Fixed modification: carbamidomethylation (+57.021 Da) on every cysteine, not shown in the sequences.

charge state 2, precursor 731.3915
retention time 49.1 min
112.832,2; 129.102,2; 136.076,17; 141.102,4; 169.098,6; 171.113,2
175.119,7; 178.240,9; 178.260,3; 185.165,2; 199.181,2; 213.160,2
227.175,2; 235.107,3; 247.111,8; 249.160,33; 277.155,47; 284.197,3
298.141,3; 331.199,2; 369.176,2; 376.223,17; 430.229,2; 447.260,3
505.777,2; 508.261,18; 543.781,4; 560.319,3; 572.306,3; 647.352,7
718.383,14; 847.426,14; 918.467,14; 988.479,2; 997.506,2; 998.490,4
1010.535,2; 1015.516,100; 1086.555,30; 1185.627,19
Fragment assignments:
y1 +R 175.12
y5 560.32
y6 +S 647.35
y7 +A 718.38
y8 +E 847.43
y9 +A 918.47
y10 +P 1015.52
y10^2 508.26
y11 +A 1086.56
y11^2 543.78
y12 +V 1185.63
b2 +YL 277.16
b3 +V 376.22
b4 +A 447.26
y10-H2O 997.51
y10-NH3 998.49
a2 249.16
int AP-CO 141.10
int AP 169.10
int VA 171.11
int LV-CO 185.17
int LV 213.16
int LVA 284.20
int PAE 298.14
int APAE 369.18
Y immonium 136.08
Likeliest peptide: YLVAPAEASSNLAR, 99%
Modifications: none
Monoisotopic mass: 1460.7623 Da
Error: +4.2 ppm
Backbone bonds with an ion: 9 of 13
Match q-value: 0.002
Measured neutral mass: 1460.768 Da

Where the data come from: The material is from Moorella thermoacetica ATCC 39073. Experimental condition: strain: ATCC 39073. Proteins were digested with trypsin. Recorded with HCD fragmentation (instrument: Orbitrap Fusion Lumos).